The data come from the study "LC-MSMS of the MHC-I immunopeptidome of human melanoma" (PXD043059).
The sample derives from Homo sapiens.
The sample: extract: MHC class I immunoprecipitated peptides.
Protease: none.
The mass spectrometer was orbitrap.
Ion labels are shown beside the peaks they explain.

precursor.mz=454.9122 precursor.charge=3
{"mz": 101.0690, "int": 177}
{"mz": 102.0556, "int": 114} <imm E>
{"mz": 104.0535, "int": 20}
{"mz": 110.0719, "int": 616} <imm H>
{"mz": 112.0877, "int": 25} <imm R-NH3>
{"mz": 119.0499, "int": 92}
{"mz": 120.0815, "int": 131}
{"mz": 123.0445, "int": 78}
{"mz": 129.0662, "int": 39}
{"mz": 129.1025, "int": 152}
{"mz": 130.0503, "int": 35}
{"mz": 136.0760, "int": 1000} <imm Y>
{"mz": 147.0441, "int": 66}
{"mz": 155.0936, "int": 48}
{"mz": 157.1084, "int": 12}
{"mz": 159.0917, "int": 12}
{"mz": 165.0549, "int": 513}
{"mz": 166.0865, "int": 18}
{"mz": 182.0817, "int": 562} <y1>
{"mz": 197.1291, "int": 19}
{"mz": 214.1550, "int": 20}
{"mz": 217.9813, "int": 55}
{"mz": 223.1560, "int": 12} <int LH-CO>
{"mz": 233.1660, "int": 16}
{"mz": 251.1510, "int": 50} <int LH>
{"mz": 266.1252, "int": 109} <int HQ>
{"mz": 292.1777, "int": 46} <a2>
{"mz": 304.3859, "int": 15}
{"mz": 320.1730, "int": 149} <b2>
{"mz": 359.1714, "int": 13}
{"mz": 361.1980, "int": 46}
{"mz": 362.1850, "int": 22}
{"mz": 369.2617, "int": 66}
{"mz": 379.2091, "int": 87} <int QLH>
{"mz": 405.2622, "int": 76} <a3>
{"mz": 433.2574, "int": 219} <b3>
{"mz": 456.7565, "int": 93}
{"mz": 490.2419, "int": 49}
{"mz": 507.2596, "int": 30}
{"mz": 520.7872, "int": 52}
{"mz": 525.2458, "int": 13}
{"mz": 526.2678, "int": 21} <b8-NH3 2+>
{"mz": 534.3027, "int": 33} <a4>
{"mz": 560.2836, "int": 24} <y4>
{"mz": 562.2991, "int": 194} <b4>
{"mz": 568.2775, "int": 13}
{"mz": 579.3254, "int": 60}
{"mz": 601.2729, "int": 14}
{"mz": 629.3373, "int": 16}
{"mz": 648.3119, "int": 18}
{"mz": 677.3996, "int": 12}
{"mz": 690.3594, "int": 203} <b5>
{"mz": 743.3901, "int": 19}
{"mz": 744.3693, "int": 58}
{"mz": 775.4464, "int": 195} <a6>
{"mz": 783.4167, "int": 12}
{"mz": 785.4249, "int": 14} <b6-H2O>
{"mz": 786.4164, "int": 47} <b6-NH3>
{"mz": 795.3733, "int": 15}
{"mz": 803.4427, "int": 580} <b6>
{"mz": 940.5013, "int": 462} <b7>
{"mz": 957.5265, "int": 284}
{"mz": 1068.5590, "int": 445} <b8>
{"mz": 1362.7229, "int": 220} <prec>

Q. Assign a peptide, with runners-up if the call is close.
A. RYLEQLHQLY
ID confidence: 99%

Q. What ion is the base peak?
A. mz=136.0760; ion=imm Y; description=the immonium ion of tyrosine

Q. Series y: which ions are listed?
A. y1 and y4.

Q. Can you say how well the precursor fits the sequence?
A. The deviation from the calculated m/z of 454.9103 is +4.1 ppm.